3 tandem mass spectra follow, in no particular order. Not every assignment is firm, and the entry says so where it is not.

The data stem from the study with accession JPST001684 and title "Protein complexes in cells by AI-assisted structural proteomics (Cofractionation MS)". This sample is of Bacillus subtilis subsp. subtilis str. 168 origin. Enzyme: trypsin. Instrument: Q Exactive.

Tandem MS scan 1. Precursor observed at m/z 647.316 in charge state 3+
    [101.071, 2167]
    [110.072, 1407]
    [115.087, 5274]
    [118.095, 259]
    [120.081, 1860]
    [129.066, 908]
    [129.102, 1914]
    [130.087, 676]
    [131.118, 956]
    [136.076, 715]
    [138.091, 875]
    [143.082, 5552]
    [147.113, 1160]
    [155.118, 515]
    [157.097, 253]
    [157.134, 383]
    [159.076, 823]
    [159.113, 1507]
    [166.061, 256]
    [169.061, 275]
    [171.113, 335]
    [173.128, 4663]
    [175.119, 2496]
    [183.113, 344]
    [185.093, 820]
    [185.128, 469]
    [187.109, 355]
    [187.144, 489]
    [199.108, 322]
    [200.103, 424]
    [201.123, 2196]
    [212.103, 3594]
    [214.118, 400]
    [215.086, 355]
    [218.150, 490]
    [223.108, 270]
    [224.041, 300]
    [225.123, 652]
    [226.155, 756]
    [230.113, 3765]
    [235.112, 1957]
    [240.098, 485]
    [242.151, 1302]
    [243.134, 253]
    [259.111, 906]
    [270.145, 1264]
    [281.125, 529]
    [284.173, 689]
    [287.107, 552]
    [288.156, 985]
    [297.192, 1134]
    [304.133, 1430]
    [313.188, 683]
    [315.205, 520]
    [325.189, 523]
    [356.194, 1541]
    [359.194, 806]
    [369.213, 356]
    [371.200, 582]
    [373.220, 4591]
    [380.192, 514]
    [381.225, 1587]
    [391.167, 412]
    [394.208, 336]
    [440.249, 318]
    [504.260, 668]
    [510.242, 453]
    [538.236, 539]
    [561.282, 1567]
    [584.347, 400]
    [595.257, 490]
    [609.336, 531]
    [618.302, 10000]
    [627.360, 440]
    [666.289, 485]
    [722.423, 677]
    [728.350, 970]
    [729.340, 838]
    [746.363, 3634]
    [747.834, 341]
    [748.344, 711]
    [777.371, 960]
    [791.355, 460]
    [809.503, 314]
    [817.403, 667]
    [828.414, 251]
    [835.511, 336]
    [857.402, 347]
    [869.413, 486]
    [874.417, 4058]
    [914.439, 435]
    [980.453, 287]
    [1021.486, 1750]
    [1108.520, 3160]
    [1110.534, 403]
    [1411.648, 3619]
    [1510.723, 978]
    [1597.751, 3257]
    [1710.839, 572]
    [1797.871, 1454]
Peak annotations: no assignments
Candidates: none found

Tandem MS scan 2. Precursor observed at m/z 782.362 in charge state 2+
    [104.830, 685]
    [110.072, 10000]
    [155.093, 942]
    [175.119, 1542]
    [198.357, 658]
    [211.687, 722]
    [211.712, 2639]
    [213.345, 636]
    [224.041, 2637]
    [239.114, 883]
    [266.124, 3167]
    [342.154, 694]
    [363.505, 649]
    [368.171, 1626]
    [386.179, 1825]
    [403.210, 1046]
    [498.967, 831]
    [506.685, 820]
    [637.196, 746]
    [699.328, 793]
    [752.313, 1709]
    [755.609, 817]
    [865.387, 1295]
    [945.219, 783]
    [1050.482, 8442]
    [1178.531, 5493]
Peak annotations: 110.072 (H immonium) | 1050.482 (y_9) | 1178.531 (y_10) | 266.124 (HQ internal) | 386.179 (b_3) | 752.313 (y_6) | 368.171 (b_3-18) | 175.119 (y_1) | 865.387 (y_7) | 239.114 (TH internal) | 699.328 (b_6)
Candidates:
1. FTHQGQIC[+71.0371]MSANR, strong, 90%
From protein: Benzaldehyde dehydrogenase YfmT (yfmT, O06478)

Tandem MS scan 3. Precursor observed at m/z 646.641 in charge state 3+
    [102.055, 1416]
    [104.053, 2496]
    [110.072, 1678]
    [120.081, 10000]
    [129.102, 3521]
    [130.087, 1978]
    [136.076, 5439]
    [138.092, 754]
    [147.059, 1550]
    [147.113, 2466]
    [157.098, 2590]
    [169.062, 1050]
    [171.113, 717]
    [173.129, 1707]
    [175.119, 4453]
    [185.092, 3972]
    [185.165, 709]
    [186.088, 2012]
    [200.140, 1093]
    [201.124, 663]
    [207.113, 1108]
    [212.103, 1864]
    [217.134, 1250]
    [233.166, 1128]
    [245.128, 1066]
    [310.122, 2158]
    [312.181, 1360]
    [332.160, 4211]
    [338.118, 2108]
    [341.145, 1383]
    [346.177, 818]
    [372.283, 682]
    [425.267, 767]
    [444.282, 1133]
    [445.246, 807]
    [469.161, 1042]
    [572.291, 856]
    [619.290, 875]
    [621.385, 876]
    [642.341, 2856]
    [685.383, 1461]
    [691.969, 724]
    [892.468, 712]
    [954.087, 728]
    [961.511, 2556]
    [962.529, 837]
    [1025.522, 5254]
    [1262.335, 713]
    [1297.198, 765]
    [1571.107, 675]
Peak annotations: 120.081 (F immonium) | 136.076 (Y immonium) | 1025.522 (y_8) | 175.119 (y_1) | 332.160 (b_3) | 185.092 (b_2) | 157.098 (a_2) | 104.053 (M immonium) | 310.122 (C[+71.0371]Y-28 internal) | 338.118 (C[+71.0371]Y internal) | 212.103 (PN internal) | 110.072 (H immonium) | 685.383 (y_5) | 102.055 (E immonium) | 341.145 (PNE internal) | 312.181 (y_2) | 217.134 (PF-28 internal) | 245.128 (PF internal) | 469.161 (C[+71.0371]YM internal) | 621.385 (y_5-64) | 619.290 (b_5) | 445.246 (b_4) | 425.267 (y_3)
Candidates:
1. SPFIC[+71.0371]YMPNELM[+15.9949]IHR, strong, 90%
From protein: Uncharacterized protein YqeH (yqeH, P54453)